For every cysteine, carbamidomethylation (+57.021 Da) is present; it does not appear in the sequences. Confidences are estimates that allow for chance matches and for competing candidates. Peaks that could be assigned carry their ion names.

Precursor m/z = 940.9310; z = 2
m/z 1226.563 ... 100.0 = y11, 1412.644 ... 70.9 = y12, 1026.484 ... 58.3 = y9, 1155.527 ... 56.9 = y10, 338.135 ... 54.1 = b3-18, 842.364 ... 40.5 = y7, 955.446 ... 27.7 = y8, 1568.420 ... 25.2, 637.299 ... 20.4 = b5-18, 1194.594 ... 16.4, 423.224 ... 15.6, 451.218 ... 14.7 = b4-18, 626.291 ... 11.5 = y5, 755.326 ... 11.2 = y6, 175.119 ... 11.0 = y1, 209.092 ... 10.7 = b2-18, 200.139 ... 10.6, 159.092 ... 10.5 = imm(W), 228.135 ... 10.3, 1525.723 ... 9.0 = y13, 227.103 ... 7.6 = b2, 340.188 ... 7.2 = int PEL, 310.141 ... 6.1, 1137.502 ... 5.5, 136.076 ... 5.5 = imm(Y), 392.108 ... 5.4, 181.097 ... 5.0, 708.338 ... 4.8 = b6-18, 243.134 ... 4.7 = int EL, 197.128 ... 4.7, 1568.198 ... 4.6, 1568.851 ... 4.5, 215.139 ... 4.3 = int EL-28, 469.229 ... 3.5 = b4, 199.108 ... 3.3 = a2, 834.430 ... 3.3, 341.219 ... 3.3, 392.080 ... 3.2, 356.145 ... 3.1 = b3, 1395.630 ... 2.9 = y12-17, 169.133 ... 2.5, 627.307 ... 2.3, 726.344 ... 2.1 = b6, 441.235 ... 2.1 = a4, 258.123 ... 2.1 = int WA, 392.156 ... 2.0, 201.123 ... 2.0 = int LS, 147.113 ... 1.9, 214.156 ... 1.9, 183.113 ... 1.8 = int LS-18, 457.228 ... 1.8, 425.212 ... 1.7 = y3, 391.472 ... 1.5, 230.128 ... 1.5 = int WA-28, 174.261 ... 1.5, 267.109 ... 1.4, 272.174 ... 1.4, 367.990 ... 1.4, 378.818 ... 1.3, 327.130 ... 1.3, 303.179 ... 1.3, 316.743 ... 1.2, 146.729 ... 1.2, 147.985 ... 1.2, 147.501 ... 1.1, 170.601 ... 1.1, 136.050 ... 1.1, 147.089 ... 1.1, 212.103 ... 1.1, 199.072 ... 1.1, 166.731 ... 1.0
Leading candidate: EPELWAEALSESNSYR (90%)
Modified residues: none
Molecular formula: C82H121N21O30
Monoisotopic mass: 1879.8588 Da
Matched intensity: 78%
Bond coverage: 12 of 15
Source protein: Clathrin heavy chain (A0A3Q0KQD5)
Protein positions: 953-968
Taxon: Schistosoma mansoni
Order taken from the database: E1-P2, S12-N13, S14-Y15

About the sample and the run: The sample is from Schistosoma mansoni. Sample details: material: esophageal fragment; time: adult, 45 days after mouse infection. The digestion used trypsin.